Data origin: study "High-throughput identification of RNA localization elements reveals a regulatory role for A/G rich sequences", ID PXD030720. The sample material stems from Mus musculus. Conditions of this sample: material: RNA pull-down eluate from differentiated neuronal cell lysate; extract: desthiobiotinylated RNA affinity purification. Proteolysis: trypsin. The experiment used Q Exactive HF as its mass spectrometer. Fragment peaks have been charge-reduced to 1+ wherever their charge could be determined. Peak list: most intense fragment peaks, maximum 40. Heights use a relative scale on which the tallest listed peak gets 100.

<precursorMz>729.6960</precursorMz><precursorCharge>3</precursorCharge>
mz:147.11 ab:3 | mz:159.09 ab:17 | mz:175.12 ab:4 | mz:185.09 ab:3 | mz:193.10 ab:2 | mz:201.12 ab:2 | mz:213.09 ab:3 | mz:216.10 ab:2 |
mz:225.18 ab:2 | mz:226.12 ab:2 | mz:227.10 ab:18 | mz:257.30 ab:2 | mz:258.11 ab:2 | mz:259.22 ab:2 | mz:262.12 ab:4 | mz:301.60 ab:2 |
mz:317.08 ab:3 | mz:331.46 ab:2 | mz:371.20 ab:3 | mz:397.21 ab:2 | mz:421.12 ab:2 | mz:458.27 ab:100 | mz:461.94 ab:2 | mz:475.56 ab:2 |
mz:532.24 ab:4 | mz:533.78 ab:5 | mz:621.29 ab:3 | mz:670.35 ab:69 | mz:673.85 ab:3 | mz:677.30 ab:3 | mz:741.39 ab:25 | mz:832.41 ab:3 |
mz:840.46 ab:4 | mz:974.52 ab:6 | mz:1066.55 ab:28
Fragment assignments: 159.09 [W immonium] | 175.12 [y(1)] | 185.09 [int(PS)] | 201.12 [int(LS)] | 213.09 [int(PD)] | 216.10 [b(3)] | 227.10 [int(PE)] | 371.20 [y(7)^2] | 397.21 [int(PEVA)] | 458.27 [y(4)] | 533.78 [y(10)^2] | 621.29 [b(6)] | 670.35 [y(6)] | 741.39 [y(7)] | 840.46 [y(8)] | 1066.55 [y(10)]
Likeliest peptide: ASGYLELSNWPEVAPDPSVR
Assignment confidence: 90%
PTMs: none; Precursor mass error: +0.8 ppm; Bond coverage: 8 of 19; Protein match: AP-3 complex subunit beta-1 (Ap3b1, Q9Z1T1); Position in protein: 631-650; Taxon: Mus musculus; Precursor neutral mass: 2186.066 Da; Order not fixed by the main ion series: A1-G3, Y4-E6, L7-W10, P11-E12, P15-D16, P17-V19